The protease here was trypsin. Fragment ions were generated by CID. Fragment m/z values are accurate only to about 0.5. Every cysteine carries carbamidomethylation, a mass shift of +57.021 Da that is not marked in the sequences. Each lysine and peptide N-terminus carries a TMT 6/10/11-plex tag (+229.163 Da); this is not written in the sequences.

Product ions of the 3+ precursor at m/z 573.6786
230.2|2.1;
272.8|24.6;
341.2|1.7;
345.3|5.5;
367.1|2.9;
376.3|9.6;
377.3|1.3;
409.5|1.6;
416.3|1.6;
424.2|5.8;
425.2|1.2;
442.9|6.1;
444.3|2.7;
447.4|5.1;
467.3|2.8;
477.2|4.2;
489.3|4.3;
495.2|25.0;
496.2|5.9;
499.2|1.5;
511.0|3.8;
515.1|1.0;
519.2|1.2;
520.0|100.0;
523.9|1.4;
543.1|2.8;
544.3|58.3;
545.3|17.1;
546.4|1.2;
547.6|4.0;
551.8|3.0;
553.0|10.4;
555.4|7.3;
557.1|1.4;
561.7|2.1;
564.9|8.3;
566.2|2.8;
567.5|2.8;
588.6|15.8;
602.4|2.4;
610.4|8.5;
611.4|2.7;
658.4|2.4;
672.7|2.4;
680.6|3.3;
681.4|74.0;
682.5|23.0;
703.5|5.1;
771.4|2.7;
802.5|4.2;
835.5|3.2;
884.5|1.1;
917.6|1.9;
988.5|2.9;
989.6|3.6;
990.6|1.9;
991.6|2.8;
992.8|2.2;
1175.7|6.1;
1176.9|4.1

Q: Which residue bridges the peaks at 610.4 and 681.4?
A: Between the peaks lies a gap of 71.0, matching alanine (A), for which the residue mass is 71.0.

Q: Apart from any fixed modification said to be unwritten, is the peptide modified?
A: Nope.

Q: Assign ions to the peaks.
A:
- 376.3: y(1)
- 447.4: y(2)
- 544.3: y(3)
- 272.8: y(3)(2+)
- 884.5: y(7)
- 442.9: y(7)(2+)
- 520.0: y(9)(2+)
- 555.4: y(10)(2+)
- 610.4: b(4)
- 681.4: b(5)
- 835.5: b(7)
- 553.0: b(10)(2+)
- 1175.7: b(11)
- 588.6: b(11)(2+)
- 377.3: y(1) isotope
- 545.3: y(3) isotope
- 611.4: b(4) isotope
- 682.5: b(5) isotope
- 1176.9: b(11) isotope

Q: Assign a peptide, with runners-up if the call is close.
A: GPLIAPGPDGAPAK [very strong]

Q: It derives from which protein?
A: Sodium- and chloride-dependent creatine transporter 1 (SLC6A8, P48029), residues 20 to 33.

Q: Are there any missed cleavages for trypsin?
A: Missed cleavages: none.